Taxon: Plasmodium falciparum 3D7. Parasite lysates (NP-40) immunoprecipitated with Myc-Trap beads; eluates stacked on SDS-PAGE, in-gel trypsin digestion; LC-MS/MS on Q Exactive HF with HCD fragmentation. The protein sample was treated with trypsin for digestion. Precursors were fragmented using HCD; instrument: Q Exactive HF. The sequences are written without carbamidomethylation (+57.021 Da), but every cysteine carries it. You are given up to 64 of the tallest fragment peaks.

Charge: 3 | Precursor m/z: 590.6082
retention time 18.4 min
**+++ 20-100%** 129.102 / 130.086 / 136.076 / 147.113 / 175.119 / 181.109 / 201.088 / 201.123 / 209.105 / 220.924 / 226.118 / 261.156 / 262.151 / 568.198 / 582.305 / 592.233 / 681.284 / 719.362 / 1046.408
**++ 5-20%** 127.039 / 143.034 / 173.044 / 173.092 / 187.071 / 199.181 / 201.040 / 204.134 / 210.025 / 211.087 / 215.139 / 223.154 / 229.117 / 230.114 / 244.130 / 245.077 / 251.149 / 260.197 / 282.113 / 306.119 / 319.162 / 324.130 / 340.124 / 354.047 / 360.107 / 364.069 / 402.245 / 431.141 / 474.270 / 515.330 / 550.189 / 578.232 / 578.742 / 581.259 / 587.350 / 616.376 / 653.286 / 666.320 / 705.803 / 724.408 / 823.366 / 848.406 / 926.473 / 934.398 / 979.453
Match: HADEDIYSDHINVNK
How sure: 0.99
Modifications: none
Chemical formula: C75H112N22O28
Monoisotopic mass: 1768.8016 Da
Explained intensity: 48%
Source protein: isoleucine--tRNA ligase (PF3D7_1332900, Q8IDZ9)
Protein's organism: Plasmodium falciparum
Labelled peaks: 129.10 [y1-H2O] | 130.09 [y1-NH3] | 136.08 [Y immonium] | 147.11 [y1] | 181.11 [a2] | 209.11 [b2] | 244.13 [y2-NH3] | 261.16 [y2] | 306.12 [b3-H2O] | 324.13 [b3] | 340.12 [internal SDH] | 360.11 [internal DED] | 431.14 [internal ADED] | 474.27 [y4] | 550.19 [b5-H2O] | 568.20 [b5] | 587.35 [y5] | 592.23 [b10++] | 653.29 [a6] | 681.28 [b6] | 705.80 [b12++] | 724.41 [y6] | 926.47 [y8] | 1046.41 [b9]